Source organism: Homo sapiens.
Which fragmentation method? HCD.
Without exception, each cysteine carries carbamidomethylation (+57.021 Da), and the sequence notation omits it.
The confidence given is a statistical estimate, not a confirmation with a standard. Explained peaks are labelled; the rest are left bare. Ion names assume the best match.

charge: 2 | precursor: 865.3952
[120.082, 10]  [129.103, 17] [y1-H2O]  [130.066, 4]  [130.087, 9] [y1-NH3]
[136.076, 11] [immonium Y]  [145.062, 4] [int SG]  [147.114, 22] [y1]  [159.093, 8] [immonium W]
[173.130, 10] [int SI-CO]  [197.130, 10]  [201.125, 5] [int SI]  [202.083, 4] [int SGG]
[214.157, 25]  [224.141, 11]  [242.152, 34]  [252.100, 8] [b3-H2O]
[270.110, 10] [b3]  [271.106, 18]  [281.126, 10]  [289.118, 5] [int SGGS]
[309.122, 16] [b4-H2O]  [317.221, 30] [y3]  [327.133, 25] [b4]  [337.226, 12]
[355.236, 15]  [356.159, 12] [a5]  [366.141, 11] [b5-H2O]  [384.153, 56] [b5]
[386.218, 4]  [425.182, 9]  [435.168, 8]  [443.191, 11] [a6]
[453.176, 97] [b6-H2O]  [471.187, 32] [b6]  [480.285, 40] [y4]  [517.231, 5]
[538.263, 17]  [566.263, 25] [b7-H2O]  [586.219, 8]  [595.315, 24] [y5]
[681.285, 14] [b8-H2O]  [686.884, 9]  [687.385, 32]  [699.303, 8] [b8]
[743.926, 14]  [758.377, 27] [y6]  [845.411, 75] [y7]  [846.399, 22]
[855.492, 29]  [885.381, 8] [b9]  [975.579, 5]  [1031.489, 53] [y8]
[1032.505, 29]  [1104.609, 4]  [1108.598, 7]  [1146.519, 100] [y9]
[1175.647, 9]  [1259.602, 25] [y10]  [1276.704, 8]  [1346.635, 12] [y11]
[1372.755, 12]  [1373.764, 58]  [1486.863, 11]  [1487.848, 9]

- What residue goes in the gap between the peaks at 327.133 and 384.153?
  Gap 57.020: glycine (G), residue mass 57.021.

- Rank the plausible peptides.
  [Gln->pyro-Glu]-QASGGSIDWSYDYGIK (confidence 0.99)

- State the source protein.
  Carboxypeptidase A2 (CPA2, P48052), residues 359 to 374.